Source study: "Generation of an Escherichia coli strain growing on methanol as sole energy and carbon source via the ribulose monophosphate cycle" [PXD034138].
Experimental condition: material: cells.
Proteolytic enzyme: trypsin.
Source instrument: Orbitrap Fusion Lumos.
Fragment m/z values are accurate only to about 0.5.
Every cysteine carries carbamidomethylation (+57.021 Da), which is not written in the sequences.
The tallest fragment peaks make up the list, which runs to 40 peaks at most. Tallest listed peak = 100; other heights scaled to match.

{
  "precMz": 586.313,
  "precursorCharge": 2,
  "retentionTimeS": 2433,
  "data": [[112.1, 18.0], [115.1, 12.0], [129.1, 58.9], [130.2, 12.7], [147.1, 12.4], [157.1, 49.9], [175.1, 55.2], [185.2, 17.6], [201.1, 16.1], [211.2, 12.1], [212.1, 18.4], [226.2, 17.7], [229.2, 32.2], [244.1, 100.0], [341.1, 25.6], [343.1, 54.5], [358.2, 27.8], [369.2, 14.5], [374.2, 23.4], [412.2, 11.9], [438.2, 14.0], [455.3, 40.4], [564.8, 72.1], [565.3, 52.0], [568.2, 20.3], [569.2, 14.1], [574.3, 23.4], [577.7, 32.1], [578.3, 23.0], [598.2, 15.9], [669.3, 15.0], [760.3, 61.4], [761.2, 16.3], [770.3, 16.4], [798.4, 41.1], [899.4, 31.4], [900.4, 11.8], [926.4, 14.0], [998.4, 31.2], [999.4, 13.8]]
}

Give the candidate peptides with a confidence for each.
[Carbamyl]-IVRGEAEQAR, strong

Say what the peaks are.
a1 129.1, b1 157.1, y1 175.1, y3 374.2, b3 412.2, y5 574.3, precursor-H2O 2+ 577.7, precursor-NH3 2+ 578.3, b5 598.2, b6 669.3, y7 760.3, y7 isotope 761.2, b7 798.4, b8 926.4, y9-NH3 998.4, y9-NH3 isotope 999.4